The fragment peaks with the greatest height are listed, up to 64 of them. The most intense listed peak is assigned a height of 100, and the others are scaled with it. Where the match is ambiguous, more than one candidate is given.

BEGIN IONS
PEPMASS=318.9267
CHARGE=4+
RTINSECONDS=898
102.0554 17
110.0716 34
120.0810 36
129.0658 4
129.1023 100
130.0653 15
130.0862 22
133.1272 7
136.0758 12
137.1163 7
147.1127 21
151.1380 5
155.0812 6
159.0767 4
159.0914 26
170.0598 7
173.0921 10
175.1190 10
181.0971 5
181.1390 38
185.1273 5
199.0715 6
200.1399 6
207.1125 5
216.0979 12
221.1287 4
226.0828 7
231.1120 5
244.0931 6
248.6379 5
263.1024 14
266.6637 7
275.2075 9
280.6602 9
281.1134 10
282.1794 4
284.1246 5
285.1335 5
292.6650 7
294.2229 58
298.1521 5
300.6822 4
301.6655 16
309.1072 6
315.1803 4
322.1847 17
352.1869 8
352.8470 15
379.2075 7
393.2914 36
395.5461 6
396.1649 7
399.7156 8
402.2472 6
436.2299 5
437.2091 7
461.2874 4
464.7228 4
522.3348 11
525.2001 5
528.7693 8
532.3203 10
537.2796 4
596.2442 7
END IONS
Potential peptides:
  AKQFHEAWKK (prob. 99%)
Modifications: none
Theoretical neutral mass: 1271.6775 Da
Precursor error: +0.2 ppm
Explained intensity: 43%
Protein: Microtubule-actin cross-linking factor 1, isoforms 6/7 (MACF1, O94854)
Residues: 2680-2689
Organism: Homo sapiens
Precursor neutral mass: 1271.678 Da
Peak assignments:
m/z 129.1023: y1-H2O
m/z 120.0810: immonium F
m/z 110.0716: immonium H
m/z 159.0914: immonium W
m/z 130.0862: y1-NH3
m/z 147.1127: y1
m/z 102.0554: immonium E
m/z 322.1847: y5-H2O(2+)
m/z 532.3203: y4
m/z 275.2075: y2
m/z 528.7693: y8-NH3(2+)
m/z 399.7156: y6(2+)
m/z 266.6637: y4(2+)
m/z 200.1399: b2
m/z 298.1521: b5-NH3(2+)
m/z 221.1287: y5(3+)
m/z 461.2874: y3
m/z 537.2796: y8(2+)

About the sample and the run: The material is from Homo sapiens. The sample: extract: whole proteome; method: triplex SILAC (light/medium/heavy), basic reversed-phase fractionation, Q Exactive; silac mix: light lenalidomide 1 uM, medium lenalidomide 10 uM, heavy DMSO; fraction: 04. The enzyme used for digestion was trypsin. The peptide ions were fragmented by HCD.